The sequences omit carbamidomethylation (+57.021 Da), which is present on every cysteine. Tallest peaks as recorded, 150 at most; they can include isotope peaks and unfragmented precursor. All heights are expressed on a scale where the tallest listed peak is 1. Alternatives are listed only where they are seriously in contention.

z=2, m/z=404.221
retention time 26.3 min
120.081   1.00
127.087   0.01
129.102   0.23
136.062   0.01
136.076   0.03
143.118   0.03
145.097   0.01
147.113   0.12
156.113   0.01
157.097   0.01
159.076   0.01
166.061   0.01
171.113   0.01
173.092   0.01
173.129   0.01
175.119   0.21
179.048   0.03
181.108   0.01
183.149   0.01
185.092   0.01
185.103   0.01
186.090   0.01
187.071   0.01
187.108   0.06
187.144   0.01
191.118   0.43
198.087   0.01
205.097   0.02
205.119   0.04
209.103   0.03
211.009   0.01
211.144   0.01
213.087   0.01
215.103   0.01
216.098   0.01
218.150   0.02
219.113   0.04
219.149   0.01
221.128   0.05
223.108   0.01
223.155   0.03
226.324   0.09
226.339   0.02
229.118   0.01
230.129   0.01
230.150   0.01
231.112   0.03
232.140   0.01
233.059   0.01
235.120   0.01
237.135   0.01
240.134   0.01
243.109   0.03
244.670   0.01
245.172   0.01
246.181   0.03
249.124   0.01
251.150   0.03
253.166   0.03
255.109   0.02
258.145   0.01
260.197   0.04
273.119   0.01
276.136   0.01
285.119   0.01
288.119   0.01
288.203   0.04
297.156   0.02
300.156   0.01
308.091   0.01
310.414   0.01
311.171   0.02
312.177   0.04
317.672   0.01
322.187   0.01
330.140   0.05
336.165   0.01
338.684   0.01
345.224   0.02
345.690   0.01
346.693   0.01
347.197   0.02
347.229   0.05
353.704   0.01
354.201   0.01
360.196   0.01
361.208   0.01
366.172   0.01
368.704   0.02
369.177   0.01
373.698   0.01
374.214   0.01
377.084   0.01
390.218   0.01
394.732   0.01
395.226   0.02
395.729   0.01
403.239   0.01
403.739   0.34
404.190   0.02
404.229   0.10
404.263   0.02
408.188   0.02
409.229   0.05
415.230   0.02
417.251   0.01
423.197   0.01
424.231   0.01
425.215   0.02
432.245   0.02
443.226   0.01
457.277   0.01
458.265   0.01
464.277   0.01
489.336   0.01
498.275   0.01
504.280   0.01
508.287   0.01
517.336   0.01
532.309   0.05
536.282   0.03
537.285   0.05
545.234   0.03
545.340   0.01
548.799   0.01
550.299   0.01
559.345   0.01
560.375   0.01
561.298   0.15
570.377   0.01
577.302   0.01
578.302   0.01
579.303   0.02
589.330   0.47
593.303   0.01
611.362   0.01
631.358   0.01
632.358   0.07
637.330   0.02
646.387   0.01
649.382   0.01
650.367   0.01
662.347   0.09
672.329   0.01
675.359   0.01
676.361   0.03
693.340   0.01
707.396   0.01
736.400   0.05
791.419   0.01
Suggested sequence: AFGGQSLK
Est. probability: 0.99
Competing matches: none
PTMs: none; Elemental formula: C36H58N10O11; Explained intensity: 49%; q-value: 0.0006; Neutral mass: 806.427 Da
Assigned peaks:
mz,ion
120.081,imm F
129.102,y1-H2O
147.113,y1
191.118,a2
198.087,int(QS-H2O)
205.097,int(FG)
216.098,int(QS)
219.113,b2
243.109,int(GGQ)
255.109,int(GQS-H2O)
258.145,y5-NH3²⁺
260.197,y2
273.119,int(GQS)
276.136,b3
330.140,int(GGQS)
347.229,y3
368.704,y7²⁺
457.277,y4-H2O
458.265,y4-NH3
532.309,y5
589.330,y6
736.400,y7
Probable second peptide in the scan: DVAHLGPDPHR [z=3] - y1 175.119, b2 215.103, y2 312.177, y3 409.229, b4 423.197, b5 536.282, b6 593.303, y7 791.419

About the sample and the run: Sample origin: Rattus norvegicus. Sample conditions: strain: Brown Norway; material: visual cortex. Proteins were subjected to digestion with trypsin. Instrument: Orbitrap Exploris 480.